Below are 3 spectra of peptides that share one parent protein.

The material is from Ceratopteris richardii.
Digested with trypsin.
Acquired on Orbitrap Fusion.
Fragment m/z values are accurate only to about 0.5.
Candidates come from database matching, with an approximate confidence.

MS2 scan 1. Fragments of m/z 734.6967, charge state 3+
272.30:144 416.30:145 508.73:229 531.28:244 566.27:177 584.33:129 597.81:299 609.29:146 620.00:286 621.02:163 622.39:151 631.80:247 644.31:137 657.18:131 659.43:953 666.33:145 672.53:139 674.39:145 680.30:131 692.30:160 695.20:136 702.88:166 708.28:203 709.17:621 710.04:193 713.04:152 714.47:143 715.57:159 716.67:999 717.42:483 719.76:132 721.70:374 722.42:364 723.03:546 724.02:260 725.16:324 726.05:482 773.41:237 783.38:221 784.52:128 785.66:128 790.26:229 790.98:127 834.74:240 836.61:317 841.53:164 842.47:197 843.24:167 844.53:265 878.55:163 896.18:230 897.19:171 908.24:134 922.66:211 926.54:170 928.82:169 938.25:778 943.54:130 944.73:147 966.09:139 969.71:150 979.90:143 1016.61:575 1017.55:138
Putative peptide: EVVPGMIVTGM[+15.9949]EVAEIDGSPR (good, 85%) / EVVPGM[+15.9949]IVTGMEVAEIDGSPR (speculative, 15%)
Marked peaks (first sequence): 272.30 y(2), 416.30 y(4), 531.28 y(5), 644.31 y(6), 715.57 b(14)++, 773.41 y(7), 836.61 b(16)++, 844.53 y(8), 922.66 b(18)++, 926.54 b(9), 938.25 y(18)++, 943.54 y(9), 966.09 b(19)++

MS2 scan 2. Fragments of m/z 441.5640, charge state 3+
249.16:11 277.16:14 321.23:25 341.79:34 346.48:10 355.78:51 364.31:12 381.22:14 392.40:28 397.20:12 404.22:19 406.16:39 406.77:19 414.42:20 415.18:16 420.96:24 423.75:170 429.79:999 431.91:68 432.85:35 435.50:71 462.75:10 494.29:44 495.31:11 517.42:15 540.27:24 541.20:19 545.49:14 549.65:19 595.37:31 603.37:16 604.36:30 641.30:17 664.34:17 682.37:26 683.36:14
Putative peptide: HAALFTSTIM[+15.9949]SK (firm, 99%)
Marked peaks: 321.23 b(6)++, 341.79 y(6)++, 355.78 b(7)-H2O++, 392.40 y(7)++, 494.29 y(4), 495.31 y(4) isotope, 540.27 b(5), 595.37 y(5), 682.37 y(6), 683.36 y(6) isotope

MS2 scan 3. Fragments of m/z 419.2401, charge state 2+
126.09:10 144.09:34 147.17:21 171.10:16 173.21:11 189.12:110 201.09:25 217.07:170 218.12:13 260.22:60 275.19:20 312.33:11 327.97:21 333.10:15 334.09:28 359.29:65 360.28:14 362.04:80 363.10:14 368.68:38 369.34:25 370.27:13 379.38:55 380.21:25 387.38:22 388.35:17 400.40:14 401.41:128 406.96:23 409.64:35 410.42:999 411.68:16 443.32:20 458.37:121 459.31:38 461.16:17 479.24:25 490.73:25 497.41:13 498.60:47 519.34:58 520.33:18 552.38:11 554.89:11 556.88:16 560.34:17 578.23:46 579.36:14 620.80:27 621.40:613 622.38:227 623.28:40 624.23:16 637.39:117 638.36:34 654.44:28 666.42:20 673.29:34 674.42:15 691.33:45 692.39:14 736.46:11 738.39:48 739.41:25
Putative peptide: DTYVVIK (good, 95%)
Marked peaks: 147.17 y(1), 189.12 a(2), 217.07 b(2), 260.22 y(2), 359.29 y(3), 360.28 y(3) isotope, 362.04 b(3)-H2O or y(6)++, 410.42 parent-H2O++, 458.37 y(4), 459.31 y(4) isotope, 479.24 b(4), 578.23 b(5), 579.36 b(5) isotope, 621.40 y(5), 622.38 y(5) isotope, 673.29 b(6)-H2O, 674.42 b(6)-H2O isotope, 691.33 b(6), 692.39 b(6) isotope

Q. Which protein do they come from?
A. Thiamine thiazole synthase, chloroplastic (THI1, A0A8T2R0D7).

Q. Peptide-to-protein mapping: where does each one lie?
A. DTYVVIK (167-173), HAALFTSTIMSK (174-185), EVVPGMIVTGMEVAEIDGSPR (288-308).

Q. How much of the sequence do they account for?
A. 40 of its 364 residues (11%).